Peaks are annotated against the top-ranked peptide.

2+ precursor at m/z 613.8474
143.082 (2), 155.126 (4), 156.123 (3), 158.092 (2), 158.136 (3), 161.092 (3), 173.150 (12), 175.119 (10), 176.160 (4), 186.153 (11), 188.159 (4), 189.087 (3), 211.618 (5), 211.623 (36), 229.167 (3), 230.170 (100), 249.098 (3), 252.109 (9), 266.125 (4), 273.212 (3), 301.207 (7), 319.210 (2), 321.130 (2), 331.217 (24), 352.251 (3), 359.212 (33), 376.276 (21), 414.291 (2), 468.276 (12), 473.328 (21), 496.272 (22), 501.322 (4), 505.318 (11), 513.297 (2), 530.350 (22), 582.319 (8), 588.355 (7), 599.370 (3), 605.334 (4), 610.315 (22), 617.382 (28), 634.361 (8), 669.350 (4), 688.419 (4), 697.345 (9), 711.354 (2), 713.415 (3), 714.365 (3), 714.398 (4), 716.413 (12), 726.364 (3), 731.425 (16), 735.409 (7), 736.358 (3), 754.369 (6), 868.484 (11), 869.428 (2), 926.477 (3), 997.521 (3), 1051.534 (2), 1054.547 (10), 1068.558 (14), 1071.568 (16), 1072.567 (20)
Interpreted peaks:
230.170,whole tag
252.109,internal-HN
331.217,a1+
359.212,b1+
376.276,y1+
468.276,a2+
473.328,y2+
496.272,b2+
530.350,y3+
582.319,a3+
599.370,y4-H2O+
605.334,parent-NH3++
610.315,b3+
617.382,y4+
669.350,a4+
697.345,b4+
713.415,y5-H2O+
714.398,y5-NH3+
731.425,y5+
736.358,b5-H2O+
754.369,b5+
868.484,y6+
Candidate: (+229.16)-EHNSGPK(+229.16)
Confidence: firm
Mods: a TMT 6/10/11-plex tag on the N-terminus and a TMT 6/10/11-plex tag on K7 | Calculated monoisotopic mass: 1225.6821 Da | Error: -1.5 ppm | Matched intensity: 59% | Backbone bonds with an ion: 6 of 6 | Source protein: Succinate--CoA ligase [ADP/GDP-forming] subunit alpha, mitochondrial (Suclg1, Q9WUM5) | Observed mass: 1225.680 Da

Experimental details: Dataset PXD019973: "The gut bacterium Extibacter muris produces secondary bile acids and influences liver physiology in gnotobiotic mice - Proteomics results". Source organism: Mus musculus. The sample: material: liver. The peptides come from proteins digested with trypsin. What were the spectra measured on? Q Exactive HF.